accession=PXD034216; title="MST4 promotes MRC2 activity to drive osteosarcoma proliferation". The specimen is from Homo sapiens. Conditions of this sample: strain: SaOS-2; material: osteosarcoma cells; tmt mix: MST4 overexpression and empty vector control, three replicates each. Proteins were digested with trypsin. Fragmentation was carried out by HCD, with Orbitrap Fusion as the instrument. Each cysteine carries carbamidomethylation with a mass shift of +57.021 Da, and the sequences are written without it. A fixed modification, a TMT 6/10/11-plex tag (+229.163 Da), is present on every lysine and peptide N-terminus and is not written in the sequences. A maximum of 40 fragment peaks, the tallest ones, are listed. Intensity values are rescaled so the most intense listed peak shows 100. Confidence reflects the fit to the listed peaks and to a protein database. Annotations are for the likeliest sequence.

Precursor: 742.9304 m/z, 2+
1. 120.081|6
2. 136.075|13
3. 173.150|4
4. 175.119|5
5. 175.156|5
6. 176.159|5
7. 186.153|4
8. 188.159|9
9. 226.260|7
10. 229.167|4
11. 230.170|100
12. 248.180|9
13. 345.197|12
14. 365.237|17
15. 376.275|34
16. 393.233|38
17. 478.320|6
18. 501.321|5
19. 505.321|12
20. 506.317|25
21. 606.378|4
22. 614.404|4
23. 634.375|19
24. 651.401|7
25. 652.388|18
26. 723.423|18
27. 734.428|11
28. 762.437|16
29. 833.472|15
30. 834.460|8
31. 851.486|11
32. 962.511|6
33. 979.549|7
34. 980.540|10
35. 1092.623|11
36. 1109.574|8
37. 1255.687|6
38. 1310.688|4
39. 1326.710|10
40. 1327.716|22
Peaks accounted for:
376.275 → y(1) +K
505.321 → y(2) +E
652.388 → y(3) +F
723.423 → y(4) +A
851.486 → y(5) +Q
979.549 → y(6) +Q
1092.623 → y(7) +L
393.233 → b(1) +Y
506.317 → b(2) +L
634.375 → b(3) +Q
762.437 → b(4) +Q
833.472 → b(5) +A
980.540 → b(6) +F
1109.574 → b(7) +E
834.460 → y(5)-NH3
365.237 → a(1)
478.320 → a(2)
606.378 → a(3)
120.081 → imm F
136.075 → imm Y
230.170 → tag ion
First choice: YLQQAFEK [firm, 99%]
Molecular formula: C64[13C]8H111N13[15N]2O18 | Mass error: +1.5 ppm | Share of listed intensity explained: 74% | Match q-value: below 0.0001 | Protein match: Zinc finger protein 281 (ZNF281, Q9Y2X9) | Location: 671-678 | Organism: Homo sapiens | Observed mass: 1483.846 Da | Order taken from the database: none